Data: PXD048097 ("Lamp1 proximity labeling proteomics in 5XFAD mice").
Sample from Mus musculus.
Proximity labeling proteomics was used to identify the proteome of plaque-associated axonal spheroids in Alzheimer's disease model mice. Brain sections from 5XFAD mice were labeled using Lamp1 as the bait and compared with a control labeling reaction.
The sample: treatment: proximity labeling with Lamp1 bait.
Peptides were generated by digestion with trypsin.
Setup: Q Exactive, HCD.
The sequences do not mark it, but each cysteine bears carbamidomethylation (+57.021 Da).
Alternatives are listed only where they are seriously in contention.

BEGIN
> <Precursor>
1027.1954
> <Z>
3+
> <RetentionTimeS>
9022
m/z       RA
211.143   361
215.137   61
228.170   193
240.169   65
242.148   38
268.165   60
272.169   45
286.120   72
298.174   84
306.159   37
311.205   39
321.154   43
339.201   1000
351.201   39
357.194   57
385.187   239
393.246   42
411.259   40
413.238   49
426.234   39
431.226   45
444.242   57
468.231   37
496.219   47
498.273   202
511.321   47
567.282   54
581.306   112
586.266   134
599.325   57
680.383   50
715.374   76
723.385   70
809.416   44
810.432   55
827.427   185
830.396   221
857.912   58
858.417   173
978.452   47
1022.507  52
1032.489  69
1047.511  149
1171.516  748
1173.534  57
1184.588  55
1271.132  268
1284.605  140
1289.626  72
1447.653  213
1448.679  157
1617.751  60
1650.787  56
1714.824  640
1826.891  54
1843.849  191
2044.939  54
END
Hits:
1. SLPLQPGMVITVEPGIYIPEDDRDAPEK: probable, 90%
Mods: none | Error: +2.0 ppm | Cleavages seen: 13 of 27 | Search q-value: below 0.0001 | Protein: Xaa-Pro aminopeptidase 3 (Xpnpep3, B7ZMP1) | Protein's organism: Mus musculus | Precursor neutral mass: 3078.564 Da
Ions assigned:
  211.14 internal LP
  215.14 internal IT
  242.15 internal LQ
  268.17 internal PGI
  286.12 internal PGM
  298.17 b3
  339.20 internal PLQ
  385.19 internal PGMV
  393.25 b4-H2O
  411.26 b4
  426.23 y4-H2O
  431.23 internal PGIY
  444.24 y4
  498.27 internal PGMVI
  586.27 y10^2+
  715.37 y6
  830.40 y7
  857.91 y15^2+
  1022.51 y18^2+
  1171.52 y10
  1271.13 y23^2+
  1284.61 y11
  1447.65 y12
  1617.75 y14
  1714.82 y15
  1843.85 y16